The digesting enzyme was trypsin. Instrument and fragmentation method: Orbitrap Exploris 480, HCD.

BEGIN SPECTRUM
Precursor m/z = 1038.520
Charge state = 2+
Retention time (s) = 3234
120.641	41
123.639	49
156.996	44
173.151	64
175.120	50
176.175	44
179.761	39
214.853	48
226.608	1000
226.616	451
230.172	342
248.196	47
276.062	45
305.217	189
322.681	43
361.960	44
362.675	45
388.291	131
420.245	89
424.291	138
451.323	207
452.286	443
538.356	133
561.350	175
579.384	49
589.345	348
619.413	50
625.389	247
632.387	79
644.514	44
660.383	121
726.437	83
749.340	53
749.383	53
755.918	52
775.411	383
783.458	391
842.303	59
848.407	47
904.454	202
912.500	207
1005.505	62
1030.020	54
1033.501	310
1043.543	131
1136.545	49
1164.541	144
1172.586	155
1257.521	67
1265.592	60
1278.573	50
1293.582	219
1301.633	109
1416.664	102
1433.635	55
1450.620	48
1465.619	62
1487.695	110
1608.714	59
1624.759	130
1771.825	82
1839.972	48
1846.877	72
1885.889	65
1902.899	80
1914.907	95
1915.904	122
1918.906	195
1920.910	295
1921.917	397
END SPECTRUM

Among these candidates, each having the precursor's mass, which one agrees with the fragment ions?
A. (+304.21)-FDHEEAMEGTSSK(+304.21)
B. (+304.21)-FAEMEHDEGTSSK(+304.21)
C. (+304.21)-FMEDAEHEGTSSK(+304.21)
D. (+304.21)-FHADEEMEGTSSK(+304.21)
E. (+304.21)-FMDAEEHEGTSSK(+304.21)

Option D, (+304.21)-FHADEEMEGTSSK(+304.21).

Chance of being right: 0.99
Peak assignments: 451.32 [y1], 538.36 [y2], 625.39 [y3], 726.44 [y4], 783.46 [y5], 912.50 [y6], 1043.54 [y7], 1172.59 [y8], 1301.63 [y9], 1416.66 [y10], 1487.70 [y11], 1624.76 [y12], 452.29 [b1], 589.35 [b2], 660.38 [b3], 775.41 [b4], 904.45 [b5], 1033.50 [b6], 1164.54 [b7], 1293.58 [b8], 1433.64 [b10-H2O], 424.29 [a1], 561.35 [a2], 632.39 [a3], 1005.51 [a6], 1136.55 [a7], 1265.59 [a8], 305.22 [cleaved tag]